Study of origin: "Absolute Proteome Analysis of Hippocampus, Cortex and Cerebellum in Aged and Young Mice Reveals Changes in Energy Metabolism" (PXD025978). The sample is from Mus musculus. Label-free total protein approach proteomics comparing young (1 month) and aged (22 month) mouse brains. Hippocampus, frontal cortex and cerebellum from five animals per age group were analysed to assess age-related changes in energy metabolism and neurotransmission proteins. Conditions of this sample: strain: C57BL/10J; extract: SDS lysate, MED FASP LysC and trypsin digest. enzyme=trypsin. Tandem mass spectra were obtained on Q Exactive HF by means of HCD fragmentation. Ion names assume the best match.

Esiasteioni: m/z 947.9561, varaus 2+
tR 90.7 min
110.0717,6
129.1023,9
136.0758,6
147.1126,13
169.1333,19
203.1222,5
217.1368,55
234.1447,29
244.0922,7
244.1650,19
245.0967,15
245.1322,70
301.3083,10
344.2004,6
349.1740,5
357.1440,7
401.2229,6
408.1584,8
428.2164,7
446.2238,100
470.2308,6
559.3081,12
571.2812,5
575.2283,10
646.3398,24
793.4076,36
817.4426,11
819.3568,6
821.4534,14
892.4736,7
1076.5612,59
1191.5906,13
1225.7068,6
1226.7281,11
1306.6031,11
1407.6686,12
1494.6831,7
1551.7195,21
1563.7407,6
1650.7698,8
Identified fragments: y1-H2O+ 129.1023 | y1+ 147.1126 | a2+ 217.1368 | y2+ 234.1447 | b2+ 245.1322 | b3+ 344.2004 | y3+ 349.1740 | b4+ 401.2229 | y4-H2O+ 428.2164 | y4+ 446.2238 | y5+ 559.3081 | b6-H2O+ 571.2812 | y6+ 646.3398 | y7+ 793.4076 | b8+ 819.3568 | y8+ 892.4736 | y10+ 1076.5612 | y11+ 1191.5906 | y12+ 1306.6031 | y13+ 1407.6686 | y14+ 1494.6831 | y15+ 1551.7195 | y16+ 1650.7698
Plausible peptides: {"IMVGSTDDPSVFSLPDSK": "confident, 99%"}
Mass error: -2.8 ppm
Share of listed intensity explained: 76%
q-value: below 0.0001
Source protein: 5'-AMP-activated protein kinase subunit beta-2 (Prkab2, Q6PAM0)
Taxon: Mus musculus
Observed mass: 1893.898 Da
Order taken from the database: I1-M2, P9-S10